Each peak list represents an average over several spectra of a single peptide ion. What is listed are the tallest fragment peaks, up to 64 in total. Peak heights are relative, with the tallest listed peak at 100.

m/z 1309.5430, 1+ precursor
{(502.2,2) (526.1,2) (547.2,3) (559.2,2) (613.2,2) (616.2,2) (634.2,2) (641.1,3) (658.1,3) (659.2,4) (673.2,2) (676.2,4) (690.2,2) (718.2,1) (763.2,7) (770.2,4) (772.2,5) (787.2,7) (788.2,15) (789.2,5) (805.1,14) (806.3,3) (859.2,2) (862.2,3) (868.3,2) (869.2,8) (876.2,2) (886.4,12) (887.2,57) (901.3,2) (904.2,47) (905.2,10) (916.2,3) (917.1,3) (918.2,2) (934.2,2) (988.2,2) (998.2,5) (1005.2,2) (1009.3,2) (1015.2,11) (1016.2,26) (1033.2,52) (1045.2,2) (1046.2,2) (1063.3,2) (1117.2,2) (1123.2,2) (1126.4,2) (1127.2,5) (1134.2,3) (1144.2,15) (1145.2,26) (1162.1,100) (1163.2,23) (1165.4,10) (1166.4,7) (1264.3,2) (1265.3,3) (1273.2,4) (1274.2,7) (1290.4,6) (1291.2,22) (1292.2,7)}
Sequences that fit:
- DANFVEEVEEE, high
Modified residues: none
Elemental formula: C55H80N12O25
Intensity explained: 61%
Bonds covered: 4 of 10
From protein: Ribosome-associated inhibitor A (raiA, P0AD49)
Species: Escherichia coli
Order taken from the database: D1-E7
Assignments: 805.1 = b(7) | 904.2 = b(8) | 1033.2 = b(9) | 1162.1 = b(10) | 658.1 = b(6)-18 | 886.4 = b(8)-18 | 887.2 = b(8)-17 | 1015.2 = b(9)-18 | 1144.2 = b(10)-18 | 1291.2 = p-18 | 905.2 = b(8)+i | 1163.2 = b(10)+i

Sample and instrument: Sample origin: Escherichia coli. The fragments were produced by CID. Fragments were measured at unit resolution, so match them within 0.5 m/z.